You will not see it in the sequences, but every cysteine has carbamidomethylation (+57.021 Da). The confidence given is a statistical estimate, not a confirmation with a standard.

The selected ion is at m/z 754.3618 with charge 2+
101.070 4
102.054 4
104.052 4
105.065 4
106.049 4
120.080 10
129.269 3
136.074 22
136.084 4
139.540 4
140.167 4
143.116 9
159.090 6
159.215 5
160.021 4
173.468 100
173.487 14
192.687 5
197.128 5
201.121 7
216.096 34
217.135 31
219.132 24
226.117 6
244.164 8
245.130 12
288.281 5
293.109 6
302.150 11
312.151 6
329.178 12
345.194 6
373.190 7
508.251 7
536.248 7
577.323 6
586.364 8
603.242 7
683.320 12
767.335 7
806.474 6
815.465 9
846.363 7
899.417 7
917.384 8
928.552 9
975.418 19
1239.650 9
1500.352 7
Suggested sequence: MLGAYFYEVSQLS
ID confidence: very strong, 99%
Molecular formula: C70H102N14O21S | Calculated mass: 1506.7065 Da | Error: +1.7 ppm | Explained intensity: 40% | Backbone bonds with an ion: 8 of 12 | Precursor neutral mass: 1506.709 Da
Fragment assignments: 101.070 imm Q; 102.054 imm E; 104.052 imm M; 106.049 y1; 120.080 imm F; 136.074 imm Y; 201.121 y2-H2O; 217.135 a2; 219.132 y2; 245.130 b2; 302.150 b3; 329.178 y3-H2O; 345.194 a4; 373.190 b4; 508.251 a5; 536.248 b5; 603.242 int(YFYE); 683.320 b6; 975.418 b8

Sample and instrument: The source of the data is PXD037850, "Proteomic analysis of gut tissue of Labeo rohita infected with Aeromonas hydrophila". The sample material stems from Labeo rohita. Sample conditions: material: intestine tissue; treatment: vehicle (PBS injection); time: 48 hours post infection. The enzyme used for digestion was trypsin. The fragmentation method was HCD, and the measurements were made on Orbitrap Fusion.